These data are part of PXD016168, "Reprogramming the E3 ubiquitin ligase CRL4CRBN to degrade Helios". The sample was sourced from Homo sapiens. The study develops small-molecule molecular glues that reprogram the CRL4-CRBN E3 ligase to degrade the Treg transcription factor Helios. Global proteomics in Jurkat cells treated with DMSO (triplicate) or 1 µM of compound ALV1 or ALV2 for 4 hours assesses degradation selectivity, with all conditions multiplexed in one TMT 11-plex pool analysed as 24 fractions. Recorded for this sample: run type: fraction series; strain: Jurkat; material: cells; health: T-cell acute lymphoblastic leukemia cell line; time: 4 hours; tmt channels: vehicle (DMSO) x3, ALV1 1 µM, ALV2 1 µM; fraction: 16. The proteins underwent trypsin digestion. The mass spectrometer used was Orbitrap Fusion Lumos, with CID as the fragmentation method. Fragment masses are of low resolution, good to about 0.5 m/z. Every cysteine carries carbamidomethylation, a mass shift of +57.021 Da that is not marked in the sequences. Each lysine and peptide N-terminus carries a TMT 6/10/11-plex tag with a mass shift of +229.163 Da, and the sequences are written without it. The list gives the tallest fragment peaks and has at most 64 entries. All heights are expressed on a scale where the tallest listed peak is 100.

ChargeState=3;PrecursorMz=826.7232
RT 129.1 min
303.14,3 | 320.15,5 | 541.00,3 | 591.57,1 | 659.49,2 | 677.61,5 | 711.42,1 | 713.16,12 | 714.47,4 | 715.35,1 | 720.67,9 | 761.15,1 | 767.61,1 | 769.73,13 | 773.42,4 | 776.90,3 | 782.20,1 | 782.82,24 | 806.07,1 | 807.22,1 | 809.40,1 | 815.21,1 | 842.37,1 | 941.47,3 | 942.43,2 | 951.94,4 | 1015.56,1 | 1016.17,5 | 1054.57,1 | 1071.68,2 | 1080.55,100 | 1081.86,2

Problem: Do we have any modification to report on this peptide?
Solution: Negative.

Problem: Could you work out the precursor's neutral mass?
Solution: Computed: 2477.148 Da. Method: (m/z − 1.00728) × 3.

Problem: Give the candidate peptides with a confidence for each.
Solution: TQTVCNFTDGALVQHQEWD
Confidence: confident

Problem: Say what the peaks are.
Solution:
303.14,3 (?) | 320.15,5 (y2) | 541.00,3 (b7 2+) | 591.57,1 (?) | 659.49,2 (b4) | 677.61,5 (b10 2+) | 711.42,1 (?) | 713.16,12 (b11 2+) | 714.47,4 (y5) | 715.35,1 (y5 iso1) | 720.67,9 (?) | 761.15,1 (?) | 767.61,1 (?) | 769.73,13 (b12 2+) | 773.42,4 (y13 2+) | 776.90,3 (?) | 782.20,1 (?) | 782.82,24 (?) | 806.07,1 (?) | 807.22,1 (?) | 809.40,1 (?) | 815.21,1 (?) | 842.37,1 (?) | 941.47,3 (y7) | 942.43,2 (y7 iso1) | 951.94,4 (?) | 1015.56,1 (?) | 1016.17,5 (?) | 1054.57,1 (y8) | 1071.68,2 (?) | 1080.55,100 (b7) | 1081.86,2 (?)

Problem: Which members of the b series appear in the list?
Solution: b4, b7, b10, b11 and b12.

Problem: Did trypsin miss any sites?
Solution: Missed sites: 0.

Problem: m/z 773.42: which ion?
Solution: The identity of the m/z 773.42 peak is y13 2+: the last 13 residues (FTDGALVQHQEWD), charge 2+.

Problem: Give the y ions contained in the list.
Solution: y2, y5, y7, y8 and y13.